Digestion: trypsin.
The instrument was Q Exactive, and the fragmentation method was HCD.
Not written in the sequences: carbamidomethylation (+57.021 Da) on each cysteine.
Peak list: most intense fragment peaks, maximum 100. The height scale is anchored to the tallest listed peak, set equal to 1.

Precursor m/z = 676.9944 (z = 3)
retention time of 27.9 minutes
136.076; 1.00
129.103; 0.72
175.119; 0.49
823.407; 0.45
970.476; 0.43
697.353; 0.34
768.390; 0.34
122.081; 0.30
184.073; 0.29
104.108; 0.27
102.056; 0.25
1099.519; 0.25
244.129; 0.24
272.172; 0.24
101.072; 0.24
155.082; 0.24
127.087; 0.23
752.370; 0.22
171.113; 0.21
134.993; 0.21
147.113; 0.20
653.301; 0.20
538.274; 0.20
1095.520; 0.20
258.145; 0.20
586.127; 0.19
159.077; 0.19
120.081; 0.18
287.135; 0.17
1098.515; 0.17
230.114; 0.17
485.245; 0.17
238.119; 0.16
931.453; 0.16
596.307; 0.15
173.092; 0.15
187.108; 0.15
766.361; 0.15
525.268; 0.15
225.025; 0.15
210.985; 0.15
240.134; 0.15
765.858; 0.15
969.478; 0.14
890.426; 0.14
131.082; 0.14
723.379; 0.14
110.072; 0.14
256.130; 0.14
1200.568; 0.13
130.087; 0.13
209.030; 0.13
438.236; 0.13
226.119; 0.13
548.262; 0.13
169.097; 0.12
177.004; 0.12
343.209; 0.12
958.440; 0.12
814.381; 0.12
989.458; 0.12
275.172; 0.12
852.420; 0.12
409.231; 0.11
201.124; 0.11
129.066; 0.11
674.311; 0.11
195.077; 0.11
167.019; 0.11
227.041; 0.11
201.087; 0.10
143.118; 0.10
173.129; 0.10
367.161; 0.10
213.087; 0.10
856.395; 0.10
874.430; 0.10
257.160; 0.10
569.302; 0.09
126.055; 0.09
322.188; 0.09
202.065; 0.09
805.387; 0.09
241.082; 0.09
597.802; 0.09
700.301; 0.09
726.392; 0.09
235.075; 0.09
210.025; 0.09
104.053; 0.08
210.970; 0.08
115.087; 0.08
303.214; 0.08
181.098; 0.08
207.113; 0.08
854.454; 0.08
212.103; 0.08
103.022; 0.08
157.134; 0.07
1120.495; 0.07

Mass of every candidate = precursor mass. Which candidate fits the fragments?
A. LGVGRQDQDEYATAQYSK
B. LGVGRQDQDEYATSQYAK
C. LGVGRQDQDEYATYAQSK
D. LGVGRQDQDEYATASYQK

D (LGVGRQDQDEYATASYQK). Count the b and y ions that match: 13 for A, 12 for B, 12 for C and 15 for D.

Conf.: almost certain
Marked peaks: {"136.076": "Imm-Y", "129.103": "y1-H2O", "697.353": "y6", "768.390": "y7", "102.056": "Imm-E", "244.129": "int. ATA", "101.072": "Imm-Q", "171.113": "b2", "147.113": "y1", "258.145": "y2-NH3", "1098.515": "b10", "485.245": "b9++", "931.453": "y8", "596.307": "y5", "525.268": "y4", "969.478": "b9", "130.087": "y1-NH3", "438.236": "y3", "226.119": "int. ATA-H2O", "958.440": "y17++", "275.172": "y2", "143.118": "a2", "257.160": "y2-H2O", "726.392": "b7", "854.454": "b8"}